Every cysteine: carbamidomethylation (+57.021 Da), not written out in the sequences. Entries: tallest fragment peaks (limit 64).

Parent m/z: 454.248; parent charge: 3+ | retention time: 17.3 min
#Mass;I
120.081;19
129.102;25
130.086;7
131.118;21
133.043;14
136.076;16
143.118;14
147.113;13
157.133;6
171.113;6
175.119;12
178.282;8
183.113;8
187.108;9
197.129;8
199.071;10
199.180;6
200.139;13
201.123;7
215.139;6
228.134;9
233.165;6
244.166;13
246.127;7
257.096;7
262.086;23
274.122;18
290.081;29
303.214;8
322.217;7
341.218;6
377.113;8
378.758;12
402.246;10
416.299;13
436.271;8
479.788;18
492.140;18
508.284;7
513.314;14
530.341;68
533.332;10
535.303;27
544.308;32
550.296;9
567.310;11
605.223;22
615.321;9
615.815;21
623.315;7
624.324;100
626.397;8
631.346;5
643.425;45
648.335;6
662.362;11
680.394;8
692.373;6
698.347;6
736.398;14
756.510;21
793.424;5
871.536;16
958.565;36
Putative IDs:
- ICESDLLNLRK - 0.99
Mods: only the fixed ones
Calculated monoisotopic mass: 1359.7180 Da
Explained intensity: 70%
Cleavages seen: 10 of 10
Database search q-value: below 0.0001
Species: Mus musculus
Precursor neutral mass: 1359.722 Da
Peak identities:
129.102: y1-H2O
130.086: y1-NH3
133.043: imm. C(cam)
147.113: y1
200.139: y3-NH3^2
228.134: internal LN
246.127: a2
262.086: internal CE-CO
274.122: b2
290.081: internal CE
303.214: y2
322.217: y5^2
341.218: internal LLN
377.113: internal CES
378.758: y6^2
416.299: y3
436.271: y7^2
479.788: y8^2
492.140: internal CESD
513.314: y4-NH3
530.341: y4
535.303: y9-H2O^2
544.308: y9^2
605.223: b5
615.321: y10-H2O^2
615.815: y10-NH3^2
624.324: y10^2
626.397: y5-NH3
643.425: y5
756.510: y6
871.536: y7
958.565: y8

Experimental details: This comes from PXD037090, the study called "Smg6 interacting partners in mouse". Species of origin: Mus musculus. Sample conditions: material: chromatoid body from testis; genotype: control (Smg6 floxed, Ngn3-Cre negative); extract: DDX4 immunoprecipitation (chromatoid body isolation). Digest: trypsin. Instrument = LTQ Orbitrap Elite; fragmentation = HCD.